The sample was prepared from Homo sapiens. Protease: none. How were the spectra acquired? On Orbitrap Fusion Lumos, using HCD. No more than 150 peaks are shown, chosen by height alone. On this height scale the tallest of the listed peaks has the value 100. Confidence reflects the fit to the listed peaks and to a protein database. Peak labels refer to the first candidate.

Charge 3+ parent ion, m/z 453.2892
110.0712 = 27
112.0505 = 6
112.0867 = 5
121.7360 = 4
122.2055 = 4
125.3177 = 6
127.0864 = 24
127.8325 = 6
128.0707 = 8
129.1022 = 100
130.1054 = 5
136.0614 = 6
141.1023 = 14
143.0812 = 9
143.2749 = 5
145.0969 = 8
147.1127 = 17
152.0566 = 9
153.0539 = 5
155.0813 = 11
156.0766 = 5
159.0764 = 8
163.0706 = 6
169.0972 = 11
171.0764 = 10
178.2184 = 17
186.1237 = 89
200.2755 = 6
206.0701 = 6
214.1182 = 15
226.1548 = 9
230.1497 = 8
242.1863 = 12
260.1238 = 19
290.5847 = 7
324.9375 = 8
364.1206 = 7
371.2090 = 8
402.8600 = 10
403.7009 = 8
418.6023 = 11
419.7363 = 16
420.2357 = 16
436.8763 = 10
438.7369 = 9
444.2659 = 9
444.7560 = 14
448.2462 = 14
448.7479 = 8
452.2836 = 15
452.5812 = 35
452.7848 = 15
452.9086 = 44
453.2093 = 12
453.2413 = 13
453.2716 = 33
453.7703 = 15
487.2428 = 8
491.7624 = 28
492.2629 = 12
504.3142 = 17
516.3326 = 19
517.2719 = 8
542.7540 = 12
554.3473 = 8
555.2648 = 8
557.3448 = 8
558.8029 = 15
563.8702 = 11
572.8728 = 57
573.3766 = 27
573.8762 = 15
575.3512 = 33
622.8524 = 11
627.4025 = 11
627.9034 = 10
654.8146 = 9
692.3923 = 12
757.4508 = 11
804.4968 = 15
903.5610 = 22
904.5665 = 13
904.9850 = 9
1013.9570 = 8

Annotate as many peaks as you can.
{"129.1022": "y1-H2O", "130.1054": "y1-H2O isotope", "147.1127": "y1", "186.1237": "a2", "214.1182": "b2", "504.3142": "y5", "516.3326": "y10 2+", "557.3448": "y6-H2O", "563.8702": "y11-H2O 2+", "572.8728": "y11 2+", "573.3766": "y11 2+ isotope", "573.8762": "y11 2+ 2nd isotope", "575.3512": "y6", "804.4968": "y8", "903.5610": "y9", "904.5665": "y9 isotope"}

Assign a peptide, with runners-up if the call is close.
NVLKVTKAAGTKK - 99%

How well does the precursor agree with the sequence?
The m/z calculates to 453.2890, so the error is +0.4 ppm.

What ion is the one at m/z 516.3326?
The peak at m/z 516.3326 comes from y10 2+, that is, the last 10 residues (KVTKAAGTKK), charge 2+.

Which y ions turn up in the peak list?
y1, y5, y6, y8, y9, y10 and y11.